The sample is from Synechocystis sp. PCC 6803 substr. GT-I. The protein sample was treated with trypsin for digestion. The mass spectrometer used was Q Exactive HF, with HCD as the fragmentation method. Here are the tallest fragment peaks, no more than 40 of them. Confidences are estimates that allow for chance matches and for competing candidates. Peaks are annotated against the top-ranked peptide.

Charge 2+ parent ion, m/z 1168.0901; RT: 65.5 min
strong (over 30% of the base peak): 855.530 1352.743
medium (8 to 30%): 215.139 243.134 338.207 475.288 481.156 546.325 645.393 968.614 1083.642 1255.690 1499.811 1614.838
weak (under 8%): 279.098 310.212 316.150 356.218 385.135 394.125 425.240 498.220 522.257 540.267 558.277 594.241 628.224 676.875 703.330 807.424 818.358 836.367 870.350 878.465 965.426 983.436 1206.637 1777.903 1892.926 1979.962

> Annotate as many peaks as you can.
475.288	y(5)
546.325	y(6) +A
645.393	y(7) +V
855.530	y(9) +PI
968.614	y(10) +I
1083.642	y(11) +D
1255.690	y(13) +GD
1352.743	y(14) +P
676.875	y(14)++
1499.811	y(15) +F
1614.838	y(16) +D
1777.903	y(17) +Y
1892.926	y(18) +D
1979.962	y(19) +S
243.134	b(2) +EL
356.218	b(3) +L
558.277	b(5) +SD
836.367	b(7) +YD
983.436	b(8) +F
338.207	b(3)-H2O
425.240	b(4)-H2O
540.267	b(5)-H2O
703.330	b(6)-H2O
818.358	b(7)-H2O
965.426	b(8)-H2O
215.139	a(2)
279.098	int DY
310.212	int PIV
316.150	int LSD
385.135	int PGDD
394.125	int DYD
481.156	int SDYD
498.220	int PGDDI

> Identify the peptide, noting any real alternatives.
ELLSDYDFPGDDIPIVAGSALK (confidence 0.99)

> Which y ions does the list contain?
y5, y6, y7, y9, y10, y11, y13, y14, y15, y16, y17, y18 and y19.

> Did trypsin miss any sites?
No missed sites.